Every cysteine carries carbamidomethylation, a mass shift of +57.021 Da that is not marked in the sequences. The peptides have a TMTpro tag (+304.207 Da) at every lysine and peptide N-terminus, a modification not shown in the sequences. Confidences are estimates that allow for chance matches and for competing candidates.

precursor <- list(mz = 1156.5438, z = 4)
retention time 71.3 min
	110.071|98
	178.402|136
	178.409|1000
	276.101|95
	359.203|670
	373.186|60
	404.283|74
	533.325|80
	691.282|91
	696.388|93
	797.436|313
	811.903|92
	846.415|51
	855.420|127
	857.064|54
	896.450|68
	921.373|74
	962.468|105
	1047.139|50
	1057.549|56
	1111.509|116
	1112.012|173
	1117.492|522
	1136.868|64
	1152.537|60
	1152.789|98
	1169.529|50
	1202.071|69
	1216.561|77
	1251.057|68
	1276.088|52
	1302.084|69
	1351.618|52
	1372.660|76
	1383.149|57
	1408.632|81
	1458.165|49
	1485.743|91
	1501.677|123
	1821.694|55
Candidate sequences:
* VEYTPYEEGLHSVDVTYDGSPVPSSPFQVPVTEGCDPSR plus a sodium ion in place of a proton (+21.982 Da), site not determined - 0.40
Neutral mass: 4622.146 Da
Peaks accounted for: 359.20 -> y3, 1117.49 -> y10, 797.44 -> b4, 855.42 -> b12(2+), 962.47 -> b14(2+), 110.07 -> imm(H), 696.39 -> b3, 811.90 -> b11(2+), 1485.74 -> b10, 691.28 -> y6, 533.33 -> b2, 1216.56 -> y11, 1372.66 -> b9, 404.28 -> b1, 921.37 -> y8, 373.19 -> internal PFQ, 1057.55 -> b6, 846.42 -> b12-H2O(2+)

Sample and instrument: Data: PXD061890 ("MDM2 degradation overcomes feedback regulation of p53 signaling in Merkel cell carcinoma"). Taxonomy: Homo sapiens. Proteolysis: trypsin. Instrument and fragmentation method: Orbitrap Fusion Lumos, HCD.